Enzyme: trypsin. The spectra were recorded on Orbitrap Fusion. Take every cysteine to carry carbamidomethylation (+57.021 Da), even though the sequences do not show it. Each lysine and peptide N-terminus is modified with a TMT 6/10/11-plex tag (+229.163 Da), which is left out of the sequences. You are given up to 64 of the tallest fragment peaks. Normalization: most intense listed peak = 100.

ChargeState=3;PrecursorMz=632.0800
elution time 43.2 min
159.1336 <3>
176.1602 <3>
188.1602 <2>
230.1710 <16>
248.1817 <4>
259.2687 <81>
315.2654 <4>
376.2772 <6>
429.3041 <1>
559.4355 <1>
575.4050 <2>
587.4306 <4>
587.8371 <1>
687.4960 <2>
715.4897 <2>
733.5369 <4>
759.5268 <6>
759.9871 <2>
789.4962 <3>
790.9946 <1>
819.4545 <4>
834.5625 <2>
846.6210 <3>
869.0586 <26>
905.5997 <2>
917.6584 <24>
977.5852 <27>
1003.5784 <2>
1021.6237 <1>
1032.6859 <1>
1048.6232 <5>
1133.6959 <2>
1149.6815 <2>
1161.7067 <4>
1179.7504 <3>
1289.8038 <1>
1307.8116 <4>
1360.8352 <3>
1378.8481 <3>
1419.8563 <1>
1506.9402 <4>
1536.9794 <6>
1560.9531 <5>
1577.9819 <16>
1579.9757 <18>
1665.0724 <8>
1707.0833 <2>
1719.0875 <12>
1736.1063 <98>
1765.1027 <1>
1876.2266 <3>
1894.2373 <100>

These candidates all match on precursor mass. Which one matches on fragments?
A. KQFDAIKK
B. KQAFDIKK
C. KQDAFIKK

The answer is A, KQFDAIKK. Matched fragment ions of the b and y series: 13 for A, 10 for B and 10 for C.

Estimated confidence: 99%
Fragment ions: 376.2772 y1 | 733.5369 y2 | 846.6210 y3 | 917.6584 y4 | 1032.6859 y5 | 1179.7504 y6 | 1307.8116 y7 | 587.4306 b1 | 715.4897 b2 | 977.5852 b4 | 1048.6232 b5 | 1161.7067 b6 | 759.9871 b7^2 | 1289.8038 y7-H2O | 559.4355 a1 | 687.4960 a2 | 834.5625 a3 | 1894.2373 precursor | 230.1710 cleaved tag